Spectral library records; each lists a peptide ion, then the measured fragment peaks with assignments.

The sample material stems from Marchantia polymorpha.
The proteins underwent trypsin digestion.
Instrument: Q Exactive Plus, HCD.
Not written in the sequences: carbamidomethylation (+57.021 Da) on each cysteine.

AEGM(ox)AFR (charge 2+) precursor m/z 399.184
m/z 101.0712; intensity 2
m/z 102.0552; intensity 36; annotation imm(E)
m/z 104.0533; intensity 3; annotation imm(M)
m/z 110.0602; intensity 2
m/z 110.0713; intensity 5
m/z 112.0871; intensity 3; annotation imm(R-NH3)
m/z 115.0866; intensity 2
m/z 120.0806; intensity 4; annotation imm(F)
m/z 124.0391; intensity 4
m/z 127.0864; intensity 4
m/z 128.0704; intensity 4
m/z 129.0657; intensity 3
m/z 129.1022; intensity 15
m/z 130.0859; intensity 4
m/z 138.0545; intensity 3
m/z 141.0656; intensity 3
m/z 143.0815; intensity 2
m/z 147.1125; intensity 8
m/z 155.0812; intensity 29
m/z 156.0652; intensity 2
m/z 158.0922; intensity 4; annotation y1-NH3
m/z 169.1336; intensity 2
m/z 173.0918; intensity 100; annotation a2
m/z 175.1187; intensity 23; annotation y1
m/z 187.1072; intensity 2
m/z 188.0370; intensity 4
m/z 201.0866; intensity 36; annotation b2
m/z 204.1343; intensity 2
m/z 205.0638; intensity 4; annotation internal GM(ox)
m/z 212.1037; intensity 3
m/z 225.1592; intensity 3
m/z 238.6333; intensity 6; annotation y4-CH4SO(2+)
m/z 258.1076; intensity 8; annotation b3
m/z 267.1448; intensity 10
m/z 270.6333; intensity 4; annotation y4(2+)
m/z 276.1015; intensity 2; annotation internal GM(ox)A
m/z 305.1600; intensity 3; annotation y2-NH3
m/z 316.0951; intensity 10
m/z 322.1873; intensity 13; annotation y2
m/z 322.6237; intensity 2
m/z 322.6606; intensity 29
m/z 327.6703; intensity 3
m/z 331.6651; intensity 3
m/z 335.6634; intensity 2
m/z 340.6603; intensity 4
m/z 349.1738; intensity 13
m/z 349.6698; intensity 3
m/z 372.6596; intensity 3
m/z 376.1972; intensity 4; annotation y3-NH3
m/z 381.1738; intensity 8
m/z 381.2173; intensity 2
m/z 381.6689; intensity 4
m/z 387.1317; intensity 3; annotation b4-H2O
m/z 393.2240; intensity 31; annotation y3
m/z 476.2603; intensity 6; annotation y4-CH4SO
m/z 506.2584; intensity 9
m/z 516.2548; intensity 4
m/z 533.2823; intensity 99; annotation y5-CH4SO
m/z 540.2589; intensity 4; annotation y4
m/z 597.2802; intensity 69; annotation y5
m/z 644.3141; intensity 6
m/z 662.3239; intensity 12; annotation y6-CH4SO
m/z 708.3160; intensity 4; annotation y6-H2O
m/z 726.3225; intensity 10; annotation y6
Estimated confidence: firm, 99%

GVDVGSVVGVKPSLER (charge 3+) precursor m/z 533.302
m/z 101.0714; intensity 2
m/z 110.0715; intensity 5
m/z 120.0809; intensity 8
m/z 129.0659; intensity 6
m/z 129.1021; intensity 100; annotation a2
m/z 130.0859; intensity 4
m/z 136.0754; intensity 2
m/z 141.0654; intensity 3
m/z 147.1121; intensity 6
m/z 152.0338; intensity 4
m/z 157.0969; intensity 30; annotation b2
m/z 159.0914; intensity 2
m/z 167.0549; intensity 4
m/z 169.0607; intensity 16
m/z 170.0605; intensity 3
m/z 175.1189; intensity 8; annotation y1
m/z 186.0868; intensity 33
m/z 187.1072; intensity 20; annotation internal SV
m/z 215.1020; intensity 8; annotation internal VD
m/z 225.0420; intensity 3
m/z 226.1181; intensity 9
m/z 239.0939; intensity 11
m/z 244.1292; intensity 7; annotation a3
m/z 245.1285; intensity 2
m/z 254.1489; intensity 3
m/z 272.1235; intensity 26; annotation b3
m/z 299.0604; intensity 4
m/z 325.1868; intensity 3
m/z 341.1440; intensity 8
m/z 343.1972; intensity 8; annotation internal VGSV
m/z 359.1551; intensity 5; annotation internal DVGS
m/z 382.2066; intensity 2
m/z 391.2331; intensity 14
m/z 400.2148; intensity 3; annotation y3-NH3
m/z 405.2230; intensity 4
m/z 440.2119; intensity 8
m/z 443.2612; intensity 6; annotation y8(2+)
m/z 458.2236; intensity 3
m/z 492.7940; intensity 16; annotation y9(2+)
m/z 505.3200; intensity 3
m/z 515.2653; intensity 4
m/z 527.2942; intensity 3; annotation precursor-H2O(3+)
m/z 542.3304; intensity 5; annotation y10(2+)
m/z 554.7824; intensity 6
m/z 585.8439; intensity 8; annotation y11(2+)
m/z 601.3287; intensity 25; annotation y5
m/z 614.3566; intensity 42; annotation y12(2+)
m/z 663.8918; intensity 15; annotation y13(2+)
m/z 664.3843; intensity 4
m/z 665.3477; intensity 6
m/z 667.3572; intensity 3
m/z 712.3959; intensity 4; annotation b15(2+)
m/z 721.4027; intensity 34; annotation y14(2+)
m/z 729.4248; intensity 15; annotation y6
m/z 765.3934; intensity 6
m/z 766.3971; intensity 17
m/z 818.3184; intensity 7
m/z 828.4896; intensity 4; annotation y7
m/z 878.4744; intensity 4
m/z 879.4844; intensity 20
m/z 880.4766; intensity 6
m/z 885.5126; intensity 33; annotation y8
m/z 984.5825; intensity 22; annotation y9
m/z 1083.6434; intensity 3; annotation y10
Estimated confidence: firm, 99%

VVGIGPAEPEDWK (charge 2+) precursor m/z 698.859
m/z 101.0714; intensity 4
m/z 102.0552; intensity 7; annotation imm(E)
m/z 107.9384; intensity 3
m/z 114.2748; intensity 5
m/z 120.0804; intensity 8
m/z 127.0867; intensity 4; annotation internal GP-CO
m/z 129.1021; intensity 10; annotation y1-H2O
m/z 130.0866; intensity 7; annotation y1-NH3
m/z 136.0757; intensity 9
m/z 141.1022; intensity 3; annotation internal PA-CO
m/z 143.1178; intensity 30; annotation internal GI-CO
m/z 147.1124; intensity 13; annotation y1
m/z 155.0805; intensity 7; annotation internal GP
m/z 167.0193; intensity 4
m/z 169.0973; intensity 4; annotation internal PA
m/z 171.1131; intensity 10; annotation internal GI
m/z 171.1488; intensity 79; annotation a2
m/z 175.1195; intensity 4
m/z 199.1437; intensity 47; annotation b2
m/z 201.1229; intensity 4
m/z 226.1171; intensity 7; annotation internal GPA
m/z 228.1339; intensity 6; annotation internal GIG
m/z 229.1179; intensity 3
m/z 256.1649; intensity 83; annotation b3
m/z 270.1812; intensity 6; annotation internal VGI
m/z 284.1233; intensity 5
m/z 298.1390; intensity 4; annotation internal PAE
m/z 299.2066; intensity 8
m/z 313.1856; intensity 8
m/z 327.1650; intensity 4
m/z 327.2023; intensity 14; annotation internal VGIG
m/z 333.1912; intensity 19; annotation y2
m/z 341.2541; intensity 27; annotation a4
m/z 342.1295; intensity 5; annotation internal PED
m/z 355.1614; intensity 10; annotation internal GPAE
m/z 369.2485; intensity 5; annotation b4
m/z 381.2478; intensity 4
m/z 398.2752; intensity 8; annotation a5
m/z 426.2697; intensity 4; annotation b5
m/z 448.2186; intensity 7; annotation y3
m/z 486.2253; intensity 22; annotation y8(2+)
m/z 514.7361; intensity 18; annotation y9(2+)
m/z 525.2664; intensity 3
m/z 528.2090; intensity 6; annotation internal PEDW
m/z 590.7853; intensity 8; annotation y11-H2O(2+)
m/z 639.2640; intensity 8; annotation internal PAEPED
m/z 651.3079; intensity 4
m/z 656.2947; intensity 4
m/z 674.3126; intensity 79; annotation y5
m/z 696.2803; intensity 11
m/z 785.3374; intensity 5; annotation y6-H2O
m/z 803.3603; intensity 12; annotation y6
m/z 858.4366; intensity 3
m/z 866.3853; intensity 3
m/z 874.3907; intensity 10; annotation y7
m/z 881.4067; intensity 4
m/z 882.3741; intensity 5
m/z 893.4391; intensity 5
m/z 899.4783; intensity 5
m/z 971.4444; intensity 48; annotation y8
m/z 995.4932; intensity 5
m/z 1010.4544; intensity 6; annotation y9-H2O
m/z 1028.4658; intensity 100; annotation y9
m/z 1198.5710; intensity 38; annotation y11
Estimated confidence: firm, 99%

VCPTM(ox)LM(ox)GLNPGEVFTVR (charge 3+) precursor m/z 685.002
m/z 117.1021; intensity 30
m/z 127.0860; intensity 7; annotation internal PG-CO
m/z 136.0750; intensity 6
m/z 143.1174; intensity 30
m/z 147.1125; intensity 7
m/z 155.0808; intensity 15; annotation internal PG
m/z 171.1122; intensity 17
m/z 173.1280; intensity 28; annotation internal TV-CO
m/z 175.1185; intensity 13; annotation y1
m/z 185.1642; intensity 12
m/z 201.1224; intensity 12; annotation internal TV
m/z 213.1589; intensity 18
m/z 214.1178; intensity 9
m/z 227.1012; intensity 6
m/z 232.1102; intensity 14; annotation a2
m/z 243.0792; intensity 15
m/z 258.1441; intensity 7
m/z 260.1054; intensity 41; annotation b2
m/z 284.1228; intensity 26; annotation internal PGE
m/z 312.2272; intensity 13
m/z 346.1420; intensity 7; annotation internal PTM(ox)
m/z 355.1951; intensity 6
m/z 369.1753; intensity 7
m/z 375.2347; intensity 9; annotation y3
m/z 383.1913; intensity 10; annotation internal PGEV
m/z 433.1833; intensity 11
m/z 452.7460; intensity 46; annotation y8(2+)
m/z 459.2271; intensity 8; annotation internal PTM(ox)L
m/z 461.6933; intensity 10
m/z 464.2774; intensity 7
m/z 492.7409; intensity 6
m/z 522.3030; intensity 25; annotation y4
m/z 547.3073; intensity 7
m/z 556.3209; intensity 15
m/z 584.8287; intensity 11
m/z 603.3141; intensity 6
m/z 605.2441; intensity 7; annotation b5
m/z 606.2571; intensity 9; annotation internal PTM(ox)LM(ox)
m/z 621.3702; intensity 23; annotation y5
m/z 657.4280; intensity 15
m/z 663.2796; intensity 10; annotation internal PTM(ox)LM(ox)G
m/z 718.3220; intensity 9; annotation b6
m/z 750.4106; intensity 12; annotation y6
m/z 776.3996; intensity 14
m/z 786.4705; intensity 18
m/z 807.4327; intensity 29; annotation y7
m/z 826.4120; intensity 7
m/z 833.4346; intensity 16
m/z 885.5375; intensity 12
m/z 890.4083; intensity 10
m/z 904.4860; intensity 100; annotation y8
m/z 922.3782; intensity 17; annotation b8
m/z 927.5476; intensity 19
m/z 929.5621; intensity 6
m/z 934.4828; intensity 7
m/z 985.4958; intensity 6
m/z 1018.5291; intensity 32; annotation y9
m/z 1021.5082; intensity 16
m/z 1029.5079; intensity 6
m/z 1035.4598; intensity 6; annotation b9
m/z 1058.6077; intensity 12
m/z 1157.6755; intensity 8
m/z 1168.6523; intensity 15
m/z 1188.6262; intensity 7; annotation y11
Estimated confidence: firm, 99%

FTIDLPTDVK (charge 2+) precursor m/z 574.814
m/z 100.0563; intensity 4
m/z 102.0550; intensity 2
m/z 103.0543; intensity 3
m/z 120.0807; intensity 100; annotation imm(F)
m/z 120.0873; intensity 2
m/z 129.1020; intensity 7; annotation y1-H2O
m/z 130.0862; intensity 5; annotation y1-NH3
m/z 147.1124; intensity 11; annotation y1
m/z 159.0912; intensity 4
m/z 176.1066; intensity 64
m/z 186.0907; intensity 6
m/z 187.1436; intensity 22; annotation internal TI-CO
m/z 197.1282; intensity 2; annotation internal TI-H2O
m/z 199.1070; intensity 2; annotation internal PT
m/z 201.1227; intensity 4; annotation internal ID-CO
m/z 203.1175; intensity 4
m/z 215.1386; intensity 8; annotation internal TI
m/z 221.1278; intensity 91; annotation a2
m/z 228.1704; intensity 3; annotation y2-H2O
m/z 229.1177; intensity 12; annotation internal ID
m/z 231.1121; intensity 27; annotation b2-H2O
m/z 246.1805; intensity 27; annotation y2
m/z 249.1226; intensity 56; annotation b2
m/z 296.1232; intensity 4; annotation internal PTD-H2O
m/z 299.1745; intensity 2
m/z 312.1544; intensity 2; annotation internal TID-H2O
m/z 314.1336; intensity 23; annotation internal PTD
m/z 316.2004; intensity 2
m/z 317.1859; intensity 2
m/z 330.1648; intensity 10; annotation internal TID
m/z 331.1634; intensity 2
m/z 340.1494; intensity 2
m/z 342.2007; intensity 3; annotation internal IDL
m/z 344.1960; intensity 11; annotation b3-H2O
m/z 361.2076; intensity 7; annotation y3
m/z 385.2076; intensity 6; annotation y7-H2O(2+)
m/z 413.2017; intensity 14; annotation internal PTDV
m/z 427.2206; intensity 5; annotation internal DLPT
m/z 443.2501; intensity 3; annotation internal TIDL
m/z 450.7521; intensity 2; annotation y8(2+)
m/z 459.2224; intensity 7; annotation b4-H2O
m/z 462.2523; intensity 3; annotation y4
m/z 477.2329; intensity 13; annotation b4
m/z 526.2868; intensity 5
m/z 541.2969; intensity 8; annotation y5-H2O
m/z 542.2444; intensity 2
m/z 544.3073; intensity 2
m/z 559.3073; intensity 88; annotation y5
m/z 562.3189; intensity 3
m/z 565.8059; intensity 4; annotation precursor-H2O(2+)
m/z 572.3060; intensity 2; annotation b5-H2O
m/z 623.3038; intensity 2
m/z 641.3137; intensity 7
m/z 654.3771; intensity 4; annotation y6-H2O
m/z 655.3262; intensity 4
m/z 672.3910; intensity 51; annotation y6
m/z 754.3953; intensity 3
m/z 769.4096; intensity 3; annotation y7-H2O
m/z 770.3915; intensity 2; annotation y7-NH3
m/z 787.4168; intensity 81; annotation y7
m/z 882.4924; intensity 3; annotation y8-H2O
m/z 900.5005; intensity 83; annotation y8
m/z 1001.5490; intensity 23; annotation y9
m/z 1011.5356; intensity 5
Estimated confidence: firm, 99%

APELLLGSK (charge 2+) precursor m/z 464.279
m/z 101.0710; intensity 4
m/z 102.0549; intensity 4; annotation imm(E)
m/z 120.0807; intensity 18
m/z 127.0861; intensity 5
m/z 129.1020; intensity 15; annotation y1-H2O
m/z 130.0858; intensity 5; annotation y1-NH3
m/z 136.0753; intensity 11
m/z 141.1017; intensity 21; annotation a2
m/z 143.1171; intensity 3
m/z 147.1124; intensity 7; annotation y1
m/z 155.0811; intensity 9
m/z 157.1325; intensity 3
m/z 158.0922; intensity 2
m/z 167.0546; intensity 4
m/z 169.0965; intensity 14; annotation b2
m/z 172.1075; intensity 5
m/z 175.1184; intensity 17
m/z 185.1641; intensity 6
m/z 199.1073; intensity 8
m/z 213.1594; intensity 3
m/z 215.1385; intensity 3
m/z 223.0634; intensity 3
m/z 227.1022; intensity 14
m/z 229.1536; intensity 2
m/z 231.1121; intensity 24
m/z 234.1437; intensity 5; annotation y2
m/z 235.1068; intensity 3
m/z 243.1332; intensity 4
m/z 259.1074; intensity 3
m/z 283.1394; intensity 14
m/z 288.2016; intensity 12
m/z 291.1656; intensity 13; annotation y3
m/z 298.1385; intensity 5; annotation b3
m/z 326.6911; intensity 15
m/z 335.2044; intensity 100
m/z 340.1847; intensity 7; annotation internal PEL
m/z 343.0133; intensity 3
m/z 356.2155; intensity 2; annotation internal ELL
m/z 357.2043; intensity 2
m/z 357.7031; intensity 4
m/z 359.0277; intensity 7
m/z 361.0251; intensity 44
m/z 382.2072; intensity 4
m/z 385.7398; intensity 3
m/z 387.2698; intensity 16
m/z 404.2484; intensity 12; annotation y4
m/z 419.7523; intensity 6; annotation y8-H2O(2+)
m/z 428.7593; intensity 81; annotation y8(2+)
m/z 429.0851; intensity 3
m/z 431.0855; intensity 26
m/z 447.1161; intensity 3
m/z 498.3062; intensity 3
m/z 515.3281; intensity 15
m/z 516.3220; intensity 2
m/z 517.3323; intensity 13; annotation y5
m/z 555.3251; intensity 7
m/z 572.3495; intensity 56
m/z 630.4170; intensity 21; annotation y6
m/z 669.4020; intensity 28
m/z 713.3973; intensity 2
m/z 714.3963; intensity 4
m/z 741.4438; intensity 5; annotation y7-H2O
m/z 759.4590; intensity 30; annotation y7
m/z 856.5110; intensity 8; annotation y8
Estimated confidence: firm, 99%